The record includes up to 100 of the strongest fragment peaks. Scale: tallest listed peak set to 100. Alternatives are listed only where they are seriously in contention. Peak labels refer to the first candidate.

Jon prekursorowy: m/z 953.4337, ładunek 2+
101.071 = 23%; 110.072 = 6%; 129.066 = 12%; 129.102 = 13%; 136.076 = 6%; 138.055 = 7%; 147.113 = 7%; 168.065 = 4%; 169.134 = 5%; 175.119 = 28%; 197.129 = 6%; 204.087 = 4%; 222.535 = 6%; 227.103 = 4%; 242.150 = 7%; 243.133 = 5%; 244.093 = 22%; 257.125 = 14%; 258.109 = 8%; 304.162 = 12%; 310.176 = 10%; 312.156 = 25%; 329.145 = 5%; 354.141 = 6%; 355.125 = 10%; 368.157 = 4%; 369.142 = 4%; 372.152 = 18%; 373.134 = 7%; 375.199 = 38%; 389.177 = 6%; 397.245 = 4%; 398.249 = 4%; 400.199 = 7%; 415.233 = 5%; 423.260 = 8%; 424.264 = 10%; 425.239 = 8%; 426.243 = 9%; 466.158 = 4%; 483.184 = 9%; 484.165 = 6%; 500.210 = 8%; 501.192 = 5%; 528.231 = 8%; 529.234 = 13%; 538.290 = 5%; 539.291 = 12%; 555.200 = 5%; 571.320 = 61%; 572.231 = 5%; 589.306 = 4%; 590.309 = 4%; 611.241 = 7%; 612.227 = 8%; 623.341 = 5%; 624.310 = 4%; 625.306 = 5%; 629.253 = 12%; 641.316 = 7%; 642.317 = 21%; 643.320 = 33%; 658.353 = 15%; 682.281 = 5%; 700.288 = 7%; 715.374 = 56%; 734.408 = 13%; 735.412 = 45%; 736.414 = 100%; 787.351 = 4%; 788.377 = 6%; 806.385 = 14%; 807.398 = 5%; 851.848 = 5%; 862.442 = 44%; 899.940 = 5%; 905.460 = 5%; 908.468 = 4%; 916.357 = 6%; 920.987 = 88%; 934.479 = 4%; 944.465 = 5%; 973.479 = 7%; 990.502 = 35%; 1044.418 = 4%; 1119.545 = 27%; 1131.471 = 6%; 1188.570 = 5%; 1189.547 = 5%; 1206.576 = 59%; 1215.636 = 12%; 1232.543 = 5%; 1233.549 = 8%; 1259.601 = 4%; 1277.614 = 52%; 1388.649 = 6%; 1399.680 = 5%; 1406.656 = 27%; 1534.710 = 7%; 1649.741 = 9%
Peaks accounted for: 175.119: y1 +R, 304.162: y2 +E, 375.199: y3 +A, 571.320: y5 +PV, 658.353: y6 +S, 715.374: y7 +G, 862.442: y8 +F, 990.502: y9 +Q, 1119.545: y10 +E, 1206.576: y11 +S, 1277.614: y12 +A, 1406.656: y13 +E, 1534.710: y14 +Q, 1649.741: y15 +D, 129.066: b2 +GA, 257.125: b3 +Q, 372.152: b4 +D, 500.210: b5 +Q, 629.253: b6 +E, 700.288: b7 +A, 916.357: b9 +SE, 1044.418: b10 +Q, 973.479: y9-NH3, 1188.570: y11-H2O, 1189.547: y11-NH3, 1259.601: y12-H2O, 1388.649: y13-H2O, 354.141: b4-H2O, 355.125: b4-NH3, 483.184: b5-NH3, 611.241: b6-H2O, 612.227: b6-NH3, 682.281: b7-H2O, 101.071: a2, 169.134: internal-PV-CO, 197.129: internal-PV, 244.093: internal-QD, 258.109: internal-QE, 329.145: internal-QEA, 373.134: internal-DQE, 501.192: internal-QDQE
Potential peptides:
* GAQDQEASEQFGSPVAER (prob. 99%)
Modifications: none; Chemical formula: C78H120N24O32; Calculated mass: 1904.8500 Da; Bonds covered: 15 of 17; From protein: RNA N(6)-adenosine-methyltransferase METTL16 (METTL16, Q86W50); Protein positions: 486-503; Order taken from the database: G1-A2, P14-V15

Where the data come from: Species: Homo sapiens. The sample: material: bladder tissue; method: LC-MS/MS, Q Exactive HF. Fragmentation was done with HCD.